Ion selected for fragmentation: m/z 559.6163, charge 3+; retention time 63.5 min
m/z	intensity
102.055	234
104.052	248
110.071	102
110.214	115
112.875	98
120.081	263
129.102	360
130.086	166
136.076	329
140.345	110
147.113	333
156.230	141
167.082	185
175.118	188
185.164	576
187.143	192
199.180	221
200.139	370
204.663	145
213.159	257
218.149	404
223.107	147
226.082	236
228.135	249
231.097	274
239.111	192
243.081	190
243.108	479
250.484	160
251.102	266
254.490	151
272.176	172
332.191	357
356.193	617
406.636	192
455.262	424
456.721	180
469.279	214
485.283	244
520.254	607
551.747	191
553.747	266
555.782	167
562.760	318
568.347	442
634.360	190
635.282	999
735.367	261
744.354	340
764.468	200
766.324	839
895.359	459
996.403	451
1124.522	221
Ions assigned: {"y1": 147.11, "y2": 218.15, "y3": 332.19, "y5": 520.25, "y6": 635.28, "y7": 766.32, "y8": 895.36, "y9": 996.40, "b2": 213.16, "b4": 455.26, "b5": 568.35, "y1-H2O": 129.10, "y1-NH3": 130.09, "y2-H2O": 200.14, "b7-H2O": 764.47, "a2": 185.16, "LN internal": 228.14, "TE internal": 231.10, "NQ internal": 243.11, "LNQ internal": 356.19, "LNQL internal": 469.28, "imm. E": 102.06, "imm. M": 104.05}
Candidate: VLNQLLTEMDGMNAK
Match probability: 0.99
PTMs: none
Molecular formula: C70H121N19O24S2
Theoretical neutral mass: 1675.8273 Da
Precursor mass error: -0.2 ppm
Precursor neutral mass: 1675.827 Da

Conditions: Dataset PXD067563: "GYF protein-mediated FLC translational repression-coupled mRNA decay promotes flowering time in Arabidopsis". Organism of origin: Arabidopsis thaliana. Experimental condition: material: seedlings; time: 1 week old; genotype: wild type; treatment: GFP-Trap pull-down; extract: GFP-Trap immunoprecipitate, on-bead digest. The proteins had been digested by trypsin. Spectra were acquired by HCD fragmentation; the instrument was Orbitrap Eclipse.